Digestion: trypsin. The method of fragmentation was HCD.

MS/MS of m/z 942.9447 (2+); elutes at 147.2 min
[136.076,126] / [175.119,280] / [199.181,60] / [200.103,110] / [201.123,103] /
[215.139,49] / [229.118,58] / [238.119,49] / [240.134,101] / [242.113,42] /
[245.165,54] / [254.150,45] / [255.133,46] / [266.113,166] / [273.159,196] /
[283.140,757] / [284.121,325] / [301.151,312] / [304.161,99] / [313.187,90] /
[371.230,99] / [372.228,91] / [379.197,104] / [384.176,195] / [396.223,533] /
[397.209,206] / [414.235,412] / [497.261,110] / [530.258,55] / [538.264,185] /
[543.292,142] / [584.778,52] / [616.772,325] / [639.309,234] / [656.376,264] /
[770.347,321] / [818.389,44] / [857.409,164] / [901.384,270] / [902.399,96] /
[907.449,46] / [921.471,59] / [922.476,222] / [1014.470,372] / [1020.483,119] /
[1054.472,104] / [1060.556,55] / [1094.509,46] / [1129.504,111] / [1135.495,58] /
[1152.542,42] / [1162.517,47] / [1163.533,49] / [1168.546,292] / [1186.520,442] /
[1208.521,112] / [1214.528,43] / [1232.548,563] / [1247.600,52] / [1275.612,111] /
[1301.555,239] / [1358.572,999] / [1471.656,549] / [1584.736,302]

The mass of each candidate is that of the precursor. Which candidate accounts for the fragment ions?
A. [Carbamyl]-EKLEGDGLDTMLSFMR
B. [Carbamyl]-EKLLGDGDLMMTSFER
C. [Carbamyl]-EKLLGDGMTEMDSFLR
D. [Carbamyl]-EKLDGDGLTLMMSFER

B - [Carbamyl]-EKLLGDGDLMMTSFER.

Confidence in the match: 99%
Matched peaks:
- y1, 175.119
- y2, 304.161
- y4, 538.264
- y5, 639.309
- y6, 770.347
- y7, 901.384
- y8, 1014.470
- y9, 1129.504
- y10, 1186.520
- y11, 1301.555
- y12, 1358.572
- y13, 1471.656
- y14, 1584.736
- b2, 301.151
- b3, 414.235
- b2-H2O, 283.140
- b2-NH3, 284.121
- b3-H2O, 396.223
- b3-NH3, 397.209
- a2, 273.159
- DL-CO internal, 201.123
- DL internal, 229.118